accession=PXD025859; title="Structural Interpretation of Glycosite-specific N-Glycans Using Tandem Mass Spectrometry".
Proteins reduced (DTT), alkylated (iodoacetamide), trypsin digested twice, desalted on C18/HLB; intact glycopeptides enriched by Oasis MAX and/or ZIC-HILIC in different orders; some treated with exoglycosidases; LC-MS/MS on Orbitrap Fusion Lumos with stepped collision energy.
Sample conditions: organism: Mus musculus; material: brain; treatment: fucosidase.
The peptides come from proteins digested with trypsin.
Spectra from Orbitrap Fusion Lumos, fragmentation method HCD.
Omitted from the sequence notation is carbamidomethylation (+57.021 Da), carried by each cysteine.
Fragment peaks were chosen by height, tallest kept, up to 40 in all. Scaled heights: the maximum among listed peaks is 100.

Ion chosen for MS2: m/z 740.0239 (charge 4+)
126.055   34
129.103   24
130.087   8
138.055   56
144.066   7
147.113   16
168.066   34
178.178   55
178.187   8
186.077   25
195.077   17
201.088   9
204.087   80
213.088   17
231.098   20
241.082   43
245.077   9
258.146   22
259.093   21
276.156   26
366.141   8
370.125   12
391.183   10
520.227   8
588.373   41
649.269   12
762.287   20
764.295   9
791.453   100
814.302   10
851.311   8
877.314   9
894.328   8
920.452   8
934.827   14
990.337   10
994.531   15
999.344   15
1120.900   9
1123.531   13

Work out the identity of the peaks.
129.103: y(1)-H2O
130.087: y(1)-NH3
147.113: y(1)
231.098: a(2)
241.082: b(2)-H2O
258.146: y(2)-H2O
259.093: b(2)
276.156: y(2)
370.125: b(3)-H2O
391.183: y(3)
520.227: y(4)
649.269: y(5)
762.287: y(12)++
764.295: y(6)
814.302: y(20)+++
877.314: y(14)++
934.827: y(15)++
999.344: y(16)++
1120.900: y(18)++

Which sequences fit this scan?
EEEEAEDKEDDDDRDEDEDEEDEK (0.99)

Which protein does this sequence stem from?
Calreticulin (Calr, P14211, Mus musculus), residues 378 to 401.

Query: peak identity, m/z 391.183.
Ion y(3) is the peak at m/z 391.183: the last 3 residues (DEK), charge 1+.

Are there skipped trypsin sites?
2 skipped, after K8 and R14.